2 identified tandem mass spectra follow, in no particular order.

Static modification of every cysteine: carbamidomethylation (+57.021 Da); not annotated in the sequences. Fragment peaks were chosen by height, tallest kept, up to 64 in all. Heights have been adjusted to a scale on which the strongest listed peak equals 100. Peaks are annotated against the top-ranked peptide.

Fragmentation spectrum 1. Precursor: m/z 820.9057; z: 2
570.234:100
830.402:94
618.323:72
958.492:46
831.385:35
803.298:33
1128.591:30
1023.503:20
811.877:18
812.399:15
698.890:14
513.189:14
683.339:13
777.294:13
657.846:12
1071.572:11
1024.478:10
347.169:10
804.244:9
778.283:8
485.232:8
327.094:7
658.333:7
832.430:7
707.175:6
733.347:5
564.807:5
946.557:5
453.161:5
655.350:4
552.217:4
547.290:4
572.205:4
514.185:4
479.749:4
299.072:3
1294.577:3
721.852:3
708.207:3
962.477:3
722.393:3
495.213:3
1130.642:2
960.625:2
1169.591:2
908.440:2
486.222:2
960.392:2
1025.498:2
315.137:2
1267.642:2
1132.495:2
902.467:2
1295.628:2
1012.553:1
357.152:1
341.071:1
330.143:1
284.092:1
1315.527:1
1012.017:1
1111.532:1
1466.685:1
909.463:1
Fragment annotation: 479.749 = y9^2 | 495.213 = b5-18 | 513.189 = b5 | 514.185 = b5 M+1 | 547.290 = y5 | 552.217 = b6-18 | 564.807 = y11^2 | 570.234 = b6 | 618.323 = y6 | 657.846 = y12^2 | 683.339 = b7 | 721.852 = y14^2 | 733.347 = y7 | 811.877 = precursor-18^2 | 812.399 = precursor-17^2 | 830.402 = y8 | 908.440 = b9 | 958.492 = y9 | 1023.503 = b10 | 1071.572 = y10 | 1111.532 = y11-17 | 1128.591 = y11 | 1294.577 = b13 | 1466.685 = b15
Candidate: (pyro)-QSGAWGLKPDAAEATR - secure
Precursor mass error: +0.9 ppm | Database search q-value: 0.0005

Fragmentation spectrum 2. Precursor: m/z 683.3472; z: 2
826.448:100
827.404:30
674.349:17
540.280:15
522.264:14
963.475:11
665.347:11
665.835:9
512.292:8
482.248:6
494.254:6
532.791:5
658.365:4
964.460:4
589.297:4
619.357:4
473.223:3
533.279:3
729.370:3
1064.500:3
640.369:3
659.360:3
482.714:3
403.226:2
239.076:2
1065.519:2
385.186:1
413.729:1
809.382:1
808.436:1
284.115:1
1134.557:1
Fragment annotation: 403.226 = b4 | 473.223 = y9-18^2 | 482.248 = y9^2 | 512.292 = a5 | 522.264 = b5-18 | 540.280 = b5 | 589.297 = y11^2 | 674.349 = precursor-18^2 | 729.370 = y7 | 808.436 = y8-18 | 809.382 = y8-17 | 826.448 = y8 | 963.475 = y9 | 1064.500 = y10 | 1065.519 = y10 M+1 | 1134.557 = b11
Candidate: STITHPASTTHGR - secure
Precursor mass error: +0.1 ppm | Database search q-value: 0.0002 | Protein: O-succinylhomoserine sulfhydrylase (metZ, A0A1E7YMC9)

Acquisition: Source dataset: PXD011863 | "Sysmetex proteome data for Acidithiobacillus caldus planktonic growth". Organism(s): Acidithiobacillus caldus. Enzyme: trypsin. MS/MS acquired on LTQ Orbitrap Elite. Fragments with a clear isotope pattern were recalculated as singly charged ions.